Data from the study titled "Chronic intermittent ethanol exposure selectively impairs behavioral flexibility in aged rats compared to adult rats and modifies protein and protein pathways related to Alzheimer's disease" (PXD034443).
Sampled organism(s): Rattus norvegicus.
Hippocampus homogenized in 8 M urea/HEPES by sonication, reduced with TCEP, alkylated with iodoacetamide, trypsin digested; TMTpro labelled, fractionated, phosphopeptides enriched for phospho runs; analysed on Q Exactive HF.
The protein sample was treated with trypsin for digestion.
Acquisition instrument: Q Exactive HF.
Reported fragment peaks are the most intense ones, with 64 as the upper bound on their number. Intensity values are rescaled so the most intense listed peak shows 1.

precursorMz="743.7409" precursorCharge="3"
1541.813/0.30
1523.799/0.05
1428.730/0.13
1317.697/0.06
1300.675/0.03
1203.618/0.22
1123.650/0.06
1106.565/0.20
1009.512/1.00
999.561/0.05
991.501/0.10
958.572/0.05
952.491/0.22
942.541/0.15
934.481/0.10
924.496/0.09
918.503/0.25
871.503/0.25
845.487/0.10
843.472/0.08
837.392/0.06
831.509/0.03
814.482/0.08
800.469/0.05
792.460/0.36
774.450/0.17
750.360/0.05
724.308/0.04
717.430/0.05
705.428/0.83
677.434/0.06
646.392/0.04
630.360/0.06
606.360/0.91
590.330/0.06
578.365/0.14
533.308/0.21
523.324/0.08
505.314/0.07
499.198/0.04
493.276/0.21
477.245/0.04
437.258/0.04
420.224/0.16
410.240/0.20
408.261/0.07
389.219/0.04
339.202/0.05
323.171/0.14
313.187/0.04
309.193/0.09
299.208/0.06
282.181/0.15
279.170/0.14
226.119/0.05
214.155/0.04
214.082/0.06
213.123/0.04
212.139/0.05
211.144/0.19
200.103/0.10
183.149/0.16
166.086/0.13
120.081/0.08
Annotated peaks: 1009.512 b7; 606.360 b3; 705.428 b4; 792.460 b5; 1541.813 b12; 1203.618 b9; 952.491 b6; 533.308 int. PPPQL; 493.276 b2; 410.240 int. PLAQ; 1106.565 b8; 211.144 int. LP; 774.450 b5-H2O; 420.224 int. PPPQ; 183.149 int. LP-CO; 282.181 int. PLA; 279.170 y2; 578.365 a3; 323.171 int. PPQ; 1428.730 b11; 166.086 y1; 934.481 b6-H2O; 200.103 int. AQ; 991.501 b7-H2O; 924.496 a6; 523.324 int. PLAQI; 120.081 immonium F; 408.261 a1; 677.434 a4; 630.360 int. PPPQLP; 1123.650 y10; 1523.799 b12-H2O; 339.202 int. PQL; 226.119 int. PQ; 646.392 int. PPQLPL; 389.219 y3-H2O; 313.187 int. LAQ; 1300.675 b10
First choice: (tmtpro)-MGLVSC(cam)GPPPQLPLAQIF
Probability: 0.99
Lower-ranked matches: -
Mods: a TMTpro tag on the N-terminus and carbamidomethylation on C6
Molecular formula: C96[13C]7H166N22[15N]2O26S2
Theoretical neutral mass: 2228.2022 Da
Intensity explained: 79%
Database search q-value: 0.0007
From protein: Brevican core protein (Bcan, P55068)
Organism: Rattus norvegicus
Neutral mass: 2228.201 Da
Peptide ends: one end was not made by the enzyme
Order not fixed by the main ion series: M1-G2, P13-Q16